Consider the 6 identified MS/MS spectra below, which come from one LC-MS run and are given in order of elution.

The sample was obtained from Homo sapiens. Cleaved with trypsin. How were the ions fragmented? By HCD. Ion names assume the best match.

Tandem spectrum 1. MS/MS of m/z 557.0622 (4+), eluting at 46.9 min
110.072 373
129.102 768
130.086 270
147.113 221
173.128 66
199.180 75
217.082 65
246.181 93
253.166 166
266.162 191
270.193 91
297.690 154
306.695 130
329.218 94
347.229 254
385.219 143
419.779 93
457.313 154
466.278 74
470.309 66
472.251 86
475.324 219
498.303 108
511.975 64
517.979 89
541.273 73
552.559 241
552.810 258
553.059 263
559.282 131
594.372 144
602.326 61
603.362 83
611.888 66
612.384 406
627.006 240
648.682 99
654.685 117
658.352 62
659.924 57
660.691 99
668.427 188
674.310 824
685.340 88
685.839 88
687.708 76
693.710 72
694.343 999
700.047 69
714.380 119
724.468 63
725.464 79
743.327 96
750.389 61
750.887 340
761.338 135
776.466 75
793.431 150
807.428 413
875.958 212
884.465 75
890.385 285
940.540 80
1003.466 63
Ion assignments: immonium H (110.072); y1-H2O (129.102); y1-NH3 (130.086); y1 (147.113); int(SE) (217.082); y2 (246.181); b2-NH3 (253.166); int(HK) (266.162); b2 (270.193); y5-H2O 2+ (297.690); y5 2+ (306.695); y3-H2O (329.218); y3 (347.229); b3 (385.219); y7 2+ (419.779); y4-H2O (457.313); int(HKTV) (466.278); b4 (472.251); y4 (475.324); int(LLRD) (498.303); y13 3+ (517.979); b5-H2O (541.273); precursor-H2O 4+ (552.559); precursor-NH3 4+ (552.810); precursor-NH3 4+ 13C (553.059); b5 (559.282); y5-H2O (594.372); y10 2+ (611.888); y5 (612.384); b16 3+ (627.006); b17 3+ (660.691); y11 2+ (668.427); b6 (674.310); b12-H2O 2+ (685.340); b12-H2O 2+ 13C (685.839); b18 3+ (693.710); b12 2+ (694.343); y6 (725.464); b7-H2O (743.327); b13 2+ (750.887); b7 (761.338); y13 2+ (776.466); b14 2+ (807.428); b15 2+ (875.958); b8 (890.385); b9 (1003.466)
Likeliest peptide: LRDSSDSELLRDILHKTVK
Confidence in the match: 0.99
Species: Homo sapiens

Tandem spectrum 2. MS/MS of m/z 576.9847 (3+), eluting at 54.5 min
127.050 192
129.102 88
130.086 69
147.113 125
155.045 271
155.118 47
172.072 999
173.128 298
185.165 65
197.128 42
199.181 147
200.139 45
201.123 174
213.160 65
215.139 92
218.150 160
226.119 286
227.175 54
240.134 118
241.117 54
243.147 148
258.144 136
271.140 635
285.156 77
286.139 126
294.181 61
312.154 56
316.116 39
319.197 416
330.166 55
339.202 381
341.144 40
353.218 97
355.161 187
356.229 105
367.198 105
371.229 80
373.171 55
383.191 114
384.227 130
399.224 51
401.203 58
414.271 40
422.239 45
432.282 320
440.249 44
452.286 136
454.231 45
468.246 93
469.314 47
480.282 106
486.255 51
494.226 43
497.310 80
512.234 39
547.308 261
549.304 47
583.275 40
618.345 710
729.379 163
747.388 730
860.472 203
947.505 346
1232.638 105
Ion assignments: y1-H2O (129.102); y1-NH3 (130.086); y1 (147.113); b2-NH3 (155.045); b2 (172.072); int(VL-CO) (185.165); int(IT-H2O) (197.128); int(LL-CO) (199.181); y2-H2O (200.139); y2-NH3 (201.123); int(VL) (213.160); int(IT) (215.139); y2 (218.150); int(LL) (227.175); int(GLS-H2O) (240.134); a3 (243.147); int(GLS) (258.144); b3 (271.140); int(LN[Deamidated]G) (286.139); int(SLE-H2O) (312.154); int(EAD) (316.116); y3 (319.197); int(SLE) (330.166); a4 (356.229); b4-NH3 (367.198); int(GLSL) (371.229); int(N[Deamidated]GLS) (373.171); b4 (384.227); int(LLN[Deamidated]G) (399.224); int(SLEA) (401.203); y4-H2O (414.271); y4 (432.282); a5 (469.314); b5-NH3 (480.282); b5 (497.310); y5 (547.308); y6 (618.345); y7-H2O (729.379); y7 (747.388); y8 (860.472); y9 (947.505); y12 (1232.638)
Likeliest peptide: GNVLLN[Deamidated]GLSLEADITAK
Confidence in the match: 0.99
Species: Homo sapiens

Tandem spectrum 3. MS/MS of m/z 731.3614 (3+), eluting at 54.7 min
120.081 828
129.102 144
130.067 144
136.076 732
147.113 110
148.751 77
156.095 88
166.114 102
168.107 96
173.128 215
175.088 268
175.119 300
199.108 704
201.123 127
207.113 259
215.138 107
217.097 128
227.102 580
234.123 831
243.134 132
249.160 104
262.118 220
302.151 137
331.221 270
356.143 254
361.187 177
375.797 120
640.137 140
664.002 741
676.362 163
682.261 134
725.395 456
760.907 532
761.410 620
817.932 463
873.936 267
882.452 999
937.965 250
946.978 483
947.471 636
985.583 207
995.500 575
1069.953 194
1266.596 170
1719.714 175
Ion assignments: immonium F (120.081); y2 2+ (166.114); a2 (175.088); y1 (175.119); int(PE-CO) (199.108); int(EL-CO) (215.138); int(PE) (227.102); int(EL) (243.134); y2 (331.221); y17 3+ (664.002); y5-H2O (676.362); y12 2+ (725.395); y13 2+ (760.907); y13 2+ 13C (761.410); y14 2+ (817.932); y15-NH3 2+ (873.936); y15 2+ (882.452); y16-H2O 2+ (937.965); y16 2+ (946.978); y17 2+ (995.500)
Likeliest peptide: MAPEENAGTELLLQ[Deamidated]SFERR
Confidence in the match: 0.90
Species: Homo sapiens

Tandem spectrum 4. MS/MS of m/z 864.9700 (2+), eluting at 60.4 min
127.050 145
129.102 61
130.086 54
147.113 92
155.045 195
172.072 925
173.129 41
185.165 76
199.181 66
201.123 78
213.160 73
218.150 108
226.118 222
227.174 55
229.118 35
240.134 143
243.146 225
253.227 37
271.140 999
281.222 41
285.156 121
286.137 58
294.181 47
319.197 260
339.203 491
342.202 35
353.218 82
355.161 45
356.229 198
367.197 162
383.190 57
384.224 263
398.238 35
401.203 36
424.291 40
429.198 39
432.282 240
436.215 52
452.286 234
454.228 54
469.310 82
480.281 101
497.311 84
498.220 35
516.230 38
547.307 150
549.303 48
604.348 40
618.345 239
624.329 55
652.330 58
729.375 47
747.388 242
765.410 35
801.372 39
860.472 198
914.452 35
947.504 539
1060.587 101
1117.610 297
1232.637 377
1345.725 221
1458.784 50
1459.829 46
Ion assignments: y1-H2O (129.102); y1-NH3 (130.086); y1 (147.113); b2-NH3 (155.045); b2 (172.072); int(VL-CO) (185.165); int(LL-CO) (199.181); y2-NH3 (201.123); int(VL) (213.160); y2 (218.150); int(LL) (227.174); int(LN[Deamidated]) (229.118); a3 (243.146); b3 (271.140); y3 (319.197); int(LLN[Deamidated]) (342.202); a4 (356.229); b4-NH3 (367.197); b4 (384.224); int(SLEA) (401.203); int(LEAD) (429.198); y4 (432.282); a5 (469.310); b5-NH3 (480.281); b5 (497.311); y5 (547.307); y6 (618.345); b7-NH3 (652.330); y7-H2O (729.375); y7 (747.388); b8-NH3 (765.410); y8 (860.472); y9 (947.504); y10 (1060.587); y11 (1117.610); y12 (1232.637); y13 (1345.725)
Likeliest peptide: GNVLLN[Deamidated]GLSLEADITAK
Confidence in the match: 0.99
Species: Homo sapiens

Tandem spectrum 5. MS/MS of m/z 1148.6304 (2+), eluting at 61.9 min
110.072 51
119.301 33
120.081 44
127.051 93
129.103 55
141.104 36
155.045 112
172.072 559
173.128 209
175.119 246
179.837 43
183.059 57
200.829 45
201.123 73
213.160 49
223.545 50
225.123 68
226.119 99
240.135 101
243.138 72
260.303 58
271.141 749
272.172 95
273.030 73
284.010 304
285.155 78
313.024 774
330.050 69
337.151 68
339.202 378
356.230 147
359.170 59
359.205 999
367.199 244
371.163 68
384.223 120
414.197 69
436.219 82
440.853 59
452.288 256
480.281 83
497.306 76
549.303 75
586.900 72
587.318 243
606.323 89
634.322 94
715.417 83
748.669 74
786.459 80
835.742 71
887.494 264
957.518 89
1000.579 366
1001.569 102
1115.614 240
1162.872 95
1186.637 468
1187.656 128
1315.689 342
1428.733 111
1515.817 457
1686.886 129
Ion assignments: b2-NH3 (155.045); b2 (172.072); int(LS-CO) (173.128); y1 (175.119); int(LS) (201.123); int(VL) (213.160); b3 (271.141); y2 (272.172); int(LNG) (285.155); a4 (356.230); y3 (359.205); b4-NH3 (367.199); b4 (384.223); b5-NH3 (480.281); b5 (497.306); y5 (587.318); y6 (715.417); y7 (786.459); y8 (887.494); y9 (1000.579); y10 (1115.614); y11 (1186.637); y12 (1315.689); y14 (1515.817)
Likeliest peptide: GNVLLNGLSLEADITAKLDSPR
Confidence in the match: 0.99
Species: Homo sapiens

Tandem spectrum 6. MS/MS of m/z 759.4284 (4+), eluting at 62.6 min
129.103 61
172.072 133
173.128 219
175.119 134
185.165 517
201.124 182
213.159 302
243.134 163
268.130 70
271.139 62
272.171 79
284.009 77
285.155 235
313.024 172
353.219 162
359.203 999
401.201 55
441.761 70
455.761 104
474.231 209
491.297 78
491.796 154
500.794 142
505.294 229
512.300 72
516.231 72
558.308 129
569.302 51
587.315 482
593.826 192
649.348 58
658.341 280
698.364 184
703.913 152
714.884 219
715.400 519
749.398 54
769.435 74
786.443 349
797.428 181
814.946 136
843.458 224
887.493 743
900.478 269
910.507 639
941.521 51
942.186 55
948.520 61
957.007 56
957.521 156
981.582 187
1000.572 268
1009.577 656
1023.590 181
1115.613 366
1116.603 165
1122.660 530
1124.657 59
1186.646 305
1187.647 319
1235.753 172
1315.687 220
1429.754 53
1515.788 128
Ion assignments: int(GN) (172.072); int(LS-CO) (173.128); y1 (175.119); a2 (185.165); int(LS) (201.124); b2 (213.159); int(LE) (243.134); int(GNV) (271.139); y2 (272.171); y5-H2O 2+ (285.155); y3 (359.203); int(SLEA) (401.201); b8 2+ (455.761); y4 (474.231); y9-H2O 2+ (491.796); y9 2+ (500.794); b9 2+ (505.294); y10 2+ (558.308); y5-H2O (569.302); y5 (587.315); y11 2+ (593.826); y12-H2O 2+ (649.348); y12 2+ (658.341); b13 2+ (703.913); y13 2+ (714.884); y6 (715.400); y14-H2O 2+ (749.398); y7 (786.443); y15 2+ (814.946); y16 2+ (843.458); y8 (887.493); y17 2+ (900.478); b8 (910.507); y26 3+ (941.521); y18-NH3 2+ (948.520); y18 2+ (957.007); a9 (981.582); y9 (1000.572); b9 (1009.577); y10 (1115.613); b21-NH3 2+ (1116.603); b10 (1122.660); y11 (1186.646); y11 13C (1187.647); b11 (1235.753); y12 (1315.687); y14 (1515.788)
Likeliest peptide: VLEQLRGNVLLNGLSLEADITAKLDSPR
Confidence in the match: 0.99
Species: Homo sapiens